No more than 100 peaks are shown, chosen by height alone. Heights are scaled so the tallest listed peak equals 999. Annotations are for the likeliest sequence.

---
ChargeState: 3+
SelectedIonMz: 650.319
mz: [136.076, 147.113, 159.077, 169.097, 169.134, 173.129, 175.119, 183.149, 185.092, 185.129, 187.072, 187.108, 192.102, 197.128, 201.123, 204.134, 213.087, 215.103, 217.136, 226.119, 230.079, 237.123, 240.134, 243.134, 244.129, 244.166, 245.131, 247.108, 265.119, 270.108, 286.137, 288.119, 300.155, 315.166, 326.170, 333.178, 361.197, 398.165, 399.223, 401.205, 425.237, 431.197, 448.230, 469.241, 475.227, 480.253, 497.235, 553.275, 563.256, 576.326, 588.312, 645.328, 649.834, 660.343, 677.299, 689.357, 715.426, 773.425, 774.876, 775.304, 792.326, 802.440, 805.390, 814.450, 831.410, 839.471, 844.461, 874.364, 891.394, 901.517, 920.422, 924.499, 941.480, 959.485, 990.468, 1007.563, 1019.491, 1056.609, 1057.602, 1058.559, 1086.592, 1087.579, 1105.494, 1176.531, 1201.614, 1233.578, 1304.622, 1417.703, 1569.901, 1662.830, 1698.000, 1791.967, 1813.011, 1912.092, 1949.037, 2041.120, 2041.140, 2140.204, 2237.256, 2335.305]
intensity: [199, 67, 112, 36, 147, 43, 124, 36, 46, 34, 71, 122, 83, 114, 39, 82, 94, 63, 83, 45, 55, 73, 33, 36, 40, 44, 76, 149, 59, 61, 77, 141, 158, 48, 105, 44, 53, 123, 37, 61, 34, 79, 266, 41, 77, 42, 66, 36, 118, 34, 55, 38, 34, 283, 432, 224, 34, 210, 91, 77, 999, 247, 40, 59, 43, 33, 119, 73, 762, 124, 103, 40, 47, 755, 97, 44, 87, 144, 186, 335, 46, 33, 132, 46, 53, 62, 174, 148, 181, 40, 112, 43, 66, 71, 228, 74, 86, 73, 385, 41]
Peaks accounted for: 175.119: y1 +R | 361.197: y2 +W | 448.230: y3 +S | 563.256: y4 +D | 677.299: y5 +N | 792.326: y6 +D | 891.394: y7 +V | 990.468: y8 +V | 1105.494: y9 +D | 1176.531: y10 +A | 660.343: b6 | 773.425: b7 +L | 844.461: b8 +A | 959.485: b9 +D | 480.253: b9^2+ | 1058.559: b10 +V | 431.197: y3-17 | 775.304: y6-17 | 874.364: y7-17 | 941.480: b9-18 | 159.077: internal TG | 185.129: internal LA | 187.072: internal GE | 187.108: internal DV-28 | 215.103: internal DV | 217.136: internal LM-28 | 230.079: internal DN | 243.134: internal EL | 245.131: internal LM | 270.108: internal TGE-18 | 288.119: internal TGE | 300.155: internal GEL | 399.223: internal LADV | 401.205: internal TGEL
Best candidate: KTGELMLADVVDNDSWR
Probability: 99%
Modified residues: none
Theoretical neutral mass: 1947.9360 Da
Explained intensity: 52%
Organism: Nematostella vectensis
Neutral mass: 1947.935 Da

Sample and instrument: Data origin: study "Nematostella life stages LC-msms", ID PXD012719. The sample derives from Nematostella vectensis. The proteins had been digested by trypsin. Measured on Q Exactive. Fragment peaks have been charge-reduced to 1+ wherever their charge could be determined.